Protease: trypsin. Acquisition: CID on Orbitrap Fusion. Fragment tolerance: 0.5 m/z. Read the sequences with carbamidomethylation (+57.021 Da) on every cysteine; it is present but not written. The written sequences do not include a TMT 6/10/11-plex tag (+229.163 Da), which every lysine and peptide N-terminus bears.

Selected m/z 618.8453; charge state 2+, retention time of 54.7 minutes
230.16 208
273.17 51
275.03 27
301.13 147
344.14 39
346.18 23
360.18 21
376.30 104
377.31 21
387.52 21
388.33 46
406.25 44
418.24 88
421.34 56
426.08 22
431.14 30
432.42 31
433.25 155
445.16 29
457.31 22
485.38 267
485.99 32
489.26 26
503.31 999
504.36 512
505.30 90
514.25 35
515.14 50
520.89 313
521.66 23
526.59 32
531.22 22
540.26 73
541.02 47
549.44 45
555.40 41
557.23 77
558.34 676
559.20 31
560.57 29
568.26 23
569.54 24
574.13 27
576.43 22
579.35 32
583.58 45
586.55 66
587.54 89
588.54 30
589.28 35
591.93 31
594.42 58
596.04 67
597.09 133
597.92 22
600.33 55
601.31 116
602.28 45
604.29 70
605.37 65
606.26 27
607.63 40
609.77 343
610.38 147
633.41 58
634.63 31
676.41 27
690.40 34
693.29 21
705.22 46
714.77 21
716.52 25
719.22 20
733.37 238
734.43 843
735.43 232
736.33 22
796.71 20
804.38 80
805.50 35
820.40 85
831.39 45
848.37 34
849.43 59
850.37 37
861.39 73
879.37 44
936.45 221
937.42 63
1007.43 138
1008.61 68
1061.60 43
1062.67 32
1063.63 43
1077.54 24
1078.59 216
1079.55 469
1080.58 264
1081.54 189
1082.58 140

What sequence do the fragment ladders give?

The precursor m/z of 618.8453 at charge 2+ translates to a neutral mass of 1235.676 Da.

y ions, from the C-terminus, starting at water plus a proton (19.018):
y1 376.30: +357.28 = K(+229.16)
y2 433.25: +56.95 = G
y3 504.36: +71.11 = A
y4 633.41: +129.05 = E
y5 734.43: +101.02 = T
y6 849.43: +115.00 = D
y7 936.45: +87.02 = S
How far from the last y ion to MH+? 300.23 = A with the terminal +229.16

b ions: N-terminus first, starting mass one proton (1.007):
b1 301.13: +300.12 = A with the terminal +229.16
b2 388.33: +87.20 = S
b3 503.31: +114.98 = D
b4 604.29: +100.98 = T
b5 733.37: +129.08 = E
b6 804.38: +71.01 = A
b7 861.39: +57.01 = G
From the end of the b ladder to the whole peptide (MH+, less water): 357.28 = K(+229.16)

ASDTEAGK matches; calculated mass 1235.676 Da.

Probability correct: 99%
Peak assignments: 273.17 [a1+]; 301.13 [b1+]; 360.18 [a2+]; 376.30 [y1+]; 377.31 [y1+ 13C]; 388.33 [b2+]; 433.25 [y2+]; 485.38 [b3-H2O+]; 503.31 [b3+]; 504.36 [y3+]; 505.30 [y3+ 13C]; 604.29 [b4+]; 609.77 [p-H2O++]; 633.41 [y4+]; 733.37 [b5+]; 734.43 [y5+]; 735.43 [y5+ 13C]; 804.38 [b6+]; 805.50 [b6+ 13C]; 849.43 [y6+]; 850.37 [y6+ 13C]; 861.39 [b7+]; 936.45 [y7+]; 937.42 [y7+ 13C]